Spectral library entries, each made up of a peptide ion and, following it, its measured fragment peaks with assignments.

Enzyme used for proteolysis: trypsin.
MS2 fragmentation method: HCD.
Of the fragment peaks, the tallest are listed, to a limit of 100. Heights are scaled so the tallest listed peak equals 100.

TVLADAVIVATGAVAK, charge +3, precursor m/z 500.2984
110.072;10
120.081;20
128.108;7
129.103;18 y1-H2O
130.087;5 y1-NH3
133.062;6
136.077;14
140.144;7
143.118;15 internal-AV-CO
145.099;3 internal-AT-CO
147.114;12 y1
157.134;8 internal-LA-CO
159.093;4
171.113;15 internal-AV
173.093;5 internal-AT
173.129;100 a2
175.120;13
183.114;4 b2-H2O
185.130;8 internal-LA
185.166;20 internal-VL-CO
187.072;5 internal-AD
187.145;7
199.182;5
200.141;5 y2-H2O
201.124;42 b2
212.104;5 internal-ATG-H2O
213.160;11 internal-VL
218.151;23 y2
226.461;7
227.105;5
228.135;8 internal-GAV
230.115;13 internal-ATG
254.152;5
255.146;7
258.109;10 internal-ADA
272.168;5
273.157;7
284.199;7 internal-VLA
286.141;10 internal-DAV
296.199;4 b3-H2O
300.155;20 internal-LAD
301.152;18 internal-ATGA
301.191;4
311.172;7
314.210;8 b3
314.669;6
317.221;13 y3
329.185;9 internal-VATG
339.169;3
341.147;4
343.200;5
353.221;5
357.180;13 internal-ADAV
358.174;4
369.178;5
371.195;10 internal-LADA
372.182;4
372.233;4
373.190;4
382.210;8
385.250;5 b4
388.257;5 y4
399.229;9
400.222;19
440.215;6
442.270;5
445.276;21 y5
446.285;4
453.248;6
454.231;5
468.252;4
470.263;12
481.277;4
482.267;11 b5-H2O
498.339;8
539.285;6
543.321;5
546.328;42 y6
553.298;28 b6-H2O
559.274;5
571.310;25 b6
572.306;8
583.351;6
585.372;17
597.377;7
599.350;8 y7-H2O
600.361;4
617.364;68 y7
652.372;15 b7-H2O
654.393;4
670.374;15 b7
671.387;4
680.413;8
684.448;15
698.424;20 y8-H2O
716.432;46 y8
783.487;7
784.516;4
811.507;9 y9-H2O
829.514;19 y9
Confidence in the match: very high, 99%

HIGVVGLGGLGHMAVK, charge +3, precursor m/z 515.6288
110.072;45 imm H
112.088;4
120.081;52
127.088;6
129.103;34 y1-H2O
130.067;5
130.087;18 y1-NH3
136.076;36
143.118;16
147.113;27 y1
155.082;5
157.098;5
157.134;5
159.093;8
171.113;21
173.129;12
175.120;46
183.077;12
183.114;6
183.150;7
185.130;6
185.166;25
187.071;4
188.104;6
198.088;5
199.182;5
200.104;16
201.125;30
211.146;7
212.141;4
213.161;11
216.099;27
223.157;15 a2
240.135;42
244.166;6
251.151;16 b2
255.150;6
258.112;5
258.146;21
272.176;14
281.125;6
283.146;12
284.163;5
284.199;12
288.205;14
299.136;19
302.172;18
308.172;6 b3
317.148;7
321.676;5 y6++
379.243;6 a4
397.168;5 internal-GHMA
398.214;11 y8-NH3++
401.291;5
407.242;17 b4
410.712;6
419.733;5
435.241;4 y9++
452.265;12
470.259;6
481.244;5
486.259;6
488.323;8
496.232;6
500.290;17
517.272;27
521.774;5
535.332;6
547.287;15
553.261;5
563.332;37 b6
574.315;13
575.355;24
624.297;7
635.387;4
642.344;24 y6
642.695;9
646.356;31
650.351;5 b14++
657.342;15
666.360;12
676.402;100
700.415;18
721.354;8
723.368;7
730.364;8
745.429;14
746.421;6
757.456;5
775.471;40
790.456;7 b9
791.475;5
812.446;9 y8
819.444;11
820.423;5
829.457;36
858.505;8
869.468;21 y9
940.496;7
1039.577;7 y11
Confidence in the match: high, 90%
Also possible: HLGVVGLGGLGHMAVK	very low, 10%